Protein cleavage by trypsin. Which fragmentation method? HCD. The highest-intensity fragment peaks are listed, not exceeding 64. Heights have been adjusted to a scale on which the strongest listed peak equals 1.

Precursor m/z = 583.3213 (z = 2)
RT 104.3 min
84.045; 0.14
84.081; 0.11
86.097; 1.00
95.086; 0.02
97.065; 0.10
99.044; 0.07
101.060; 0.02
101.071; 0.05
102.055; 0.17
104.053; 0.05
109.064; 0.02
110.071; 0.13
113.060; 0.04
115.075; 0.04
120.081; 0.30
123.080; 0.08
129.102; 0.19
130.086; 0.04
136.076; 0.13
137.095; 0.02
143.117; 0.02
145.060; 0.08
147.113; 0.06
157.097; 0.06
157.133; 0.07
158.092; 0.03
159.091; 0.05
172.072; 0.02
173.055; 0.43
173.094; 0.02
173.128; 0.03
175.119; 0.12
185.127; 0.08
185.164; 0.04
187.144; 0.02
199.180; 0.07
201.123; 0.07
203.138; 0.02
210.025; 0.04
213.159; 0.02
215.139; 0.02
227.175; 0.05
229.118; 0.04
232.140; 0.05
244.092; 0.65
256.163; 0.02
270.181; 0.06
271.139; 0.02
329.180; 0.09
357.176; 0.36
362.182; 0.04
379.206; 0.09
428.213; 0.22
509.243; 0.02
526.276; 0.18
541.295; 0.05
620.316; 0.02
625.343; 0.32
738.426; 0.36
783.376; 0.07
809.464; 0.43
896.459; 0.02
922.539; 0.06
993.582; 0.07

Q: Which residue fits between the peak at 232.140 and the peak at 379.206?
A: Difference 147.066, in line with phenylalanine (F) (residue mass 147.068).

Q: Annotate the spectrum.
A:
175.119 → y1 +R
232.140 → y2 +G
379.206 → y3 +F
526.276 → y4 +F
625.343 → y5 +V
738.426 → y6 +I
809.464 → y7 +A
993.582 → y9 +AL
173.055 → b1 +(carb)-E
244.092 → b2 +A
357.176 → b3 +L
428.213 → b4 +A
541.295 → b5 +I
158.092 → y1-NH3
362.182 → y3-NH3
509.243 → y4-NH3
145.060 → a1
329.180 → a3
157.133 → int(AL-CO)
185.127 → int(AL)
185.164 → int(IV-CO)
213.159 → int(IV)
256.163 → int(ALA)
84.045 → imm E-H2O
86.097 → imm L/I
102.055 → imm E
120.081 → imm F

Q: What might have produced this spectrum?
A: (carb)-EALAIVFFGR - very high, 99%